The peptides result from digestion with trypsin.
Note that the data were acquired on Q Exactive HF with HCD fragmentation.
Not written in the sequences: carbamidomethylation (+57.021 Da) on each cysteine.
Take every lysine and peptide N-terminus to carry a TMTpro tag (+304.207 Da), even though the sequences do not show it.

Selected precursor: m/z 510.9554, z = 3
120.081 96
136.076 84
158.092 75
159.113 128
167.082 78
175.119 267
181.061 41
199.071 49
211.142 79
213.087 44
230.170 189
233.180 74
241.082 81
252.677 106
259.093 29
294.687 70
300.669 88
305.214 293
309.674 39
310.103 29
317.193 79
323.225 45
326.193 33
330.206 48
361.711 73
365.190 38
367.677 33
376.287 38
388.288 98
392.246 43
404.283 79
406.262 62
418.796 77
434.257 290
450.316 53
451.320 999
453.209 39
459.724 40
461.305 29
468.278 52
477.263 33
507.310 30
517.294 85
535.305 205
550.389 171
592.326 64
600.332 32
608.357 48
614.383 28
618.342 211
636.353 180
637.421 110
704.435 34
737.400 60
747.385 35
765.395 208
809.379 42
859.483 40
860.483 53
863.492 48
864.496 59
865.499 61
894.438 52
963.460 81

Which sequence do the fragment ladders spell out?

The precursor at m/z 510.9554 with charge 3+ has a neutral mass of 1529.844 Da.

The y ions, taken from the C-terminus, build up from water plus a proton (19.018):
y1 451.320: +432.302 = K(+304.21)
y2 550.389: +99.069 = V
y3 637.421: +87.032 = S
Gap between the last y ion and the whole peptide (MH+): 893.43 = a stretch that the mass alone does not identify

From a start of one proton (1.007), the b ions read from the N-terminal end:
b1 434.257: +433.250 = E with the terminal +304.21
b2 535.305: +101.048 = T
b3 636.353: +101.048 = T
b4 765.395: +129.042 = E
b5 894.438: +129.043 = E
Subtracting water and the last b ion from MH+: 618.40 = a stretch that the mass alone does not identify

The matching sequence is ETTEESVK, which has a calculated mass of 1529.843 Da.

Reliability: 99%
Peak labels:
mz,ion
451.320,y1
550.389,y2
637.421,y3
434.257,b1
535.305,b2
636.353,b3
765.395,b4
894.438,b5
517.294,b2-H2O
618.342,b3-H2O
747.385,b4-H2O
963.460,b6-H2O
406.262,a1
507.310,a2
608.357,a3
737.400,a4
241.082,internal-EE-H2O
259.093,internal-EE
305.214,intact tag